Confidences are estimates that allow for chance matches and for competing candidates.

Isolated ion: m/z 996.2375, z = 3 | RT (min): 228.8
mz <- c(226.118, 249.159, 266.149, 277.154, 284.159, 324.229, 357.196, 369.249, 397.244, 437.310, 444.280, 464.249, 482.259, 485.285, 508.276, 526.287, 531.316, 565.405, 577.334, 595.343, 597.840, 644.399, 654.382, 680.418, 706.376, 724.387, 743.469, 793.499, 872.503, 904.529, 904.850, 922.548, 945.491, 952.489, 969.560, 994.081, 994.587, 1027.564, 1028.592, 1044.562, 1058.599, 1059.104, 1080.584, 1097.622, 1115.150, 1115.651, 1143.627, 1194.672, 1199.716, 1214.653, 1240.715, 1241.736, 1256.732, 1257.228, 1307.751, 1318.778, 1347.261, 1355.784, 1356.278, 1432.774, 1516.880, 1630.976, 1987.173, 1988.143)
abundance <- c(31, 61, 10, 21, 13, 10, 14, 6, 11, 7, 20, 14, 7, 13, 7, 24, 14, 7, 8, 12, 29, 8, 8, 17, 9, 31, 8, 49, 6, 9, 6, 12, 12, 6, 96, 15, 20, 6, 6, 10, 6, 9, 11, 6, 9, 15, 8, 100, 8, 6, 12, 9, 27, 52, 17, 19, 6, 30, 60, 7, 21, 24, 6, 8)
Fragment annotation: 226.118 internal PQ, 249.159 a2, 266.149 internal PSV-H2O, 277.154 b2, 284.159 internal PSV, 324.229 internal PLL, 357.196 internal PMK, 397.244 internal PSVI, 437.310 internal PLLL, 444.280 y4, 482.259 internal PTPSV, 485.285 y9++, 526.287 internal PSVIE, 531.316 y5, 595.343 internal PTPSVI, 597.840 y11++, 644.399 y6, 654.382 y12++, 680.418 internal PMKPLL, 743.469 y7, 872.503 y8, 969.560 y9, 994.081 y18++, 994.587 y18++ iso1, 1058.599 y19++, 1059.104 y19++ iso1, 1080.584 y10-NH3, 1097.622 y10, 1115.150 y20++, 1115.651 y20++ iso1, 1194.672 y11, 1256.732 y23++, 1257.228 y23++ iso1, 1307.751 y12, 1347.261 y25-NH3++, 1355.784 y25++, 1356.278 y25++ iso1, 1516.880 y14-NH3, 1630.976 y15, 1987.173 y18
Proposed peptide: YIPTPSVIEPMKPLLLPQPEVLSPTVK
How sure: very strong
Next best: none close
Modified residues: none | Formula: C141H232N30O38S | Theoretical neutral mass: 2985.6865 Da | Error: +1.4 ppm | Matched intensity: 76% | Bond coverage: 15 of 26 | Measured neutral mass: 2985.691 Da

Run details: The sample was taken from Homo sapiens. Sample conditions: material: peripheral blood mononuclear cell nuclear extract; treatment: none (nuclear proteome); extract: nuclear extract, FASP digest; method: label-free, SAX fractionation; fraction: SAX pH 6. The fragmentation method was HCD.